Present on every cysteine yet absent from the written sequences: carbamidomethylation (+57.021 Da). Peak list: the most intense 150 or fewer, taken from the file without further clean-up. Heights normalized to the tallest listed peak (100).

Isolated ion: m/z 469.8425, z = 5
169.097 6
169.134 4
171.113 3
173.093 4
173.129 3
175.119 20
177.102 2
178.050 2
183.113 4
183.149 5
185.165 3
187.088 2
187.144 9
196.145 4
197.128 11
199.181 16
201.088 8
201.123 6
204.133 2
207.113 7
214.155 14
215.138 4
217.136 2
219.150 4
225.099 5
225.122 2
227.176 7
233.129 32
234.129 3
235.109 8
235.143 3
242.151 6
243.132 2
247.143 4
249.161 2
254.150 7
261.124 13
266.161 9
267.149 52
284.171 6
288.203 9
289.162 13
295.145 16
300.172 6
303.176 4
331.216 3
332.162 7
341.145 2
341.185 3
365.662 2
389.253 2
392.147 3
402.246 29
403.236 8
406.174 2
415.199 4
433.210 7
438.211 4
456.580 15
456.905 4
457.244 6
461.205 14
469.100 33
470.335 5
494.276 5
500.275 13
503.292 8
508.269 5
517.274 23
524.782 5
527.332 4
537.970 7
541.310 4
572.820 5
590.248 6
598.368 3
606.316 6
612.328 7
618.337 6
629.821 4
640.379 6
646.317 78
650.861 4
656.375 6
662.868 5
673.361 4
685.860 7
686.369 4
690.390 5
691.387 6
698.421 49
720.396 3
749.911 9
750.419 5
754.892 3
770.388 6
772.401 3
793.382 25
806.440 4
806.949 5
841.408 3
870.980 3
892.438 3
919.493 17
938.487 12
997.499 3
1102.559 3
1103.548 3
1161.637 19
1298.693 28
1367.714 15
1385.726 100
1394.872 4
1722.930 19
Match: GSPYAEELISHLRPHCTLHK - good, 90%
Elemental formula: C103H161N31O30S; Protein: Helix-turn-helix domain-containing protein (HWQ14_18095, A0A7H8UHR9); Protein positions: 10-29; Precursor neutral mass: 2344.176 Da
What each peak is: y11 at 1385.726; y2-NH3 at 267.149; y10 at 1298.693; y9 at 1161.637; y14-H2O at 1722.930; y11-H2O at 1367.714; int(PYAE) at 461.205; y12+++ at 500.275; y12++ at 749.911; y2-H2O at 266.161; int(PYA) at 332.162; y13+++ at 537.970; int(PYAEE) at 590.248; y2 at 284.171; y12++ iso1 at 750.419; y8++ at 524.782; y13++ iso1 at 806.949; y13++ at 806.440; y7-NH3++ at 438.211; y14++ at 870.980; y7 at 892.438

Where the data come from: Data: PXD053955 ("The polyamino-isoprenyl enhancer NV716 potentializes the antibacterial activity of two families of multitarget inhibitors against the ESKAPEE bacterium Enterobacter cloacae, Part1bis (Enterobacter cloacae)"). The sample was obtained from Enterobacter cloacae. The study tests whether the membrane-permeabilizing enhancer NV716 lets oxadiazolone (OX) and cyclipostin/cyclophostin (CyC) inhibitors act on Enterobacter cloacae. It identifies their protein targets by click-chemistry activity-based protein profiling. Cultures were treated with alkyne probes iBPyneOX or CyC32yne plus NV716, or DMSO plus NV716 as the control. Biotin-clicked proteins were enriched on streptavidin and compared by label-free quantification. The sample: strain: ATCC 23355; material: cell lysate; extract: streptavidin enrichment of click-labelled proteins. Digestion enzyme: trypsin. Analysis was carried out on Q Exactive Plus. Multiply charged fragments may be listed at their singly charged m/z, since the data were charge-deconvoluted.